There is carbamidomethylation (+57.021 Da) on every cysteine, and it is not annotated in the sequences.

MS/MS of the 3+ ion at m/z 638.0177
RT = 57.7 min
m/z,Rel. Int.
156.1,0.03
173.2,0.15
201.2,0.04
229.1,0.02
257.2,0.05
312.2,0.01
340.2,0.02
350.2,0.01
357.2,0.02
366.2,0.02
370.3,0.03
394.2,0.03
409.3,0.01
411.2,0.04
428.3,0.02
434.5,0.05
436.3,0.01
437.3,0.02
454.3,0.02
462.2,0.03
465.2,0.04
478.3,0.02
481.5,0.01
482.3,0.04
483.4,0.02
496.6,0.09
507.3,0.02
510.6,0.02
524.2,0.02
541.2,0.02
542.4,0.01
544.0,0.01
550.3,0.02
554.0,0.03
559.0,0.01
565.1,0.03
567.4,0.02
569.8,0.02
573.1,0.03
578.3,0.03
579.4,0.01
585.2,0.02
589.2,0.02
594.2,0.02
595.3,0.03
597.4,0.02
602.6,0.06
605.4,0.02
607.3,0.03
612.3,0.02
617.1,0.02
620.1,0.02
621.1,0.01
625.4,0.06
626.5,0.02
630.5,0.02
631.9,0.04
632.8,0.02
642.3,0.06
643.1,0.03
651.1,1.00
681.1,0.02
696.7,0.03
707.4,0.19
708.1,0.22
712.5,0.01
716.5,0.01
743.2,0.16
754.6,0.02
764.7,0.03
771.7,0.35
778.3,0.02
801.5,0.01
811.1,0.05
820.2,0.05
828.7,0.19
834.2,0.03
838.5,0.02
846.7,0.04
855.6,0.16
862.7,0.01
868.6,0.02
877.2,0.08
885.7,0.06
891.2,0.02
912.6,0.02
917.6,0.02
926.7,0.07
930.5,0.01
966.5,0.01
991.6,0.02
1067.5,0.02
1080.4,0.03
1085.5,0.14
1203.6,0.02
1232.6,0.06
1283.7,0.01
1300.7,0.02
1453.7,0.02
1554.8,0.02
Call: AANNGALPPDLSYIIRAR
ID confidence: near certain, 99%
Other candidates: none
Modifications: none
Formula: C84H138N26O25
Backbone bonds with an ion: 10 of 17
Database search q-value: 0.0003
Organism: Pogona vitticeps
Neutral mass: 1911.031 Da
Residues whose order the peaks leave open: L11-R16, A17-R18
Fragment assignments: {"257.2": "b3", "411.2": "b5-NH3", "496.6": "y8^2", "554.0": "y9^2", "595.3": "b7-NH3", "602.6": "y10^2", "651.1": "y11^2", "707.4": "y12^2", "743.2": "y13^2", "771.7": "y14^2", "828.7": "y15^2", "834.2": "b16^2", "885.7": "y16^2", "991.6": "y8", "1203.6": "y10", "1300.7": "y11"}

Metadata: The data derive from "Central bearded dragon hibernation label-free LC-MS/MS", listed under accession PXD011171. Species sampled: Pogona vitticeps. Protein cleavage by trypsin. Data were collected on Orbitrap Fusion Lumos. Fragments were measured at unit resolution, so match them within 0.5 m/z.